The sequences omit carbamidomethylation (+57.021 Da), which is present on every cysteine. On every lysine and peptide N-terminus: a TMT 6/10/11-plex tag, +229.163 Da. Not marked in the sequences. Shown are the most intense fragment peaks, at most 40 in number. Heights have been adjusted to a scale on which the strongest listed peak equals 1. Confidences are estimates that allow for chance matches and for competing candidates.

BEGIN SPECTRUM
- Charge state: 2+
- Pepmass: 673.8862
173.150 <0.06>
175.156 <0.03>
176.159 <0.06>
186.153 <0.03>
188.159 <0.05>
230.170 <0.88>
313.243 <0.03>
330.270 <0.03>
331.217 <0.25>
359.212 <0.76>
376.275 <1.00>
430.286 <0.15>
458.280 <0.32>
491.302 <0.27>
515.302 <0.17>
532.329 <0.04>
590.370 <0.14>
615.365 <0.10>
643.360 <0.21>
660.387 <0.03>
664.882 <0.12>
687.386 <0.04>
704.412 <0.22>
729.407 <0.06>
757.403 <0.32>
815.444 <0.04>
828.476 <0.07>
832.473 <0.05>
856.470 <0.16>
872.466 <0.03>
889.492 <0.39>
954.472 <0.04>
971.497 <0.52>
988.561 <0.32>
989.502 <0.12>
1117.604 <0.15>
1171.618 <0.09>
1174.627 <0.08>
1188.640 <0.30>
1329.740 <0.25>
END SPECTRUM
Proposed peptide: EVGQNVDK
ID confidence: 99%
Modifications: only the fixed ones
Error: -2.1 ppm
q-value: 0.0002
Source protein: Ribonuclease J 1 (rnj1, Q99V09)
Observed mass: 1345.758 Da
Order not fixed by the main ion series: none
Identified fragments:
- tag ion, 230.170
- a1, 331.217
- b1, 359.212
- y1, 376.275
- a2, 430.286
- b2, 458.280
- y2, 491.302
- b3, 515.302
- y3, 590.370
- a4, 615.365
- b4, 643.360
- prec-H2O(2+), 664.882
- y4-NH3, 687.386
- y4, 704.412
- a5, 729.407
- b5, 757.403
- y5-NH3, 815.444
- a6, 828.476
- y5, 832.473
- b6, 856.470
- y6-NH3, 872.466
- y6, 889.492
- b7-NH3, 954.472
- b7, 971.497
- y7, 988.561

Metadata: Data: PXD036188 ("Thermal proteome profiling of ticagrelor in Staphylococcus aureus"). Sample: Staphylococcus aureus. Protein digestion was performed with trypsin. Data acquired on Q Exactive.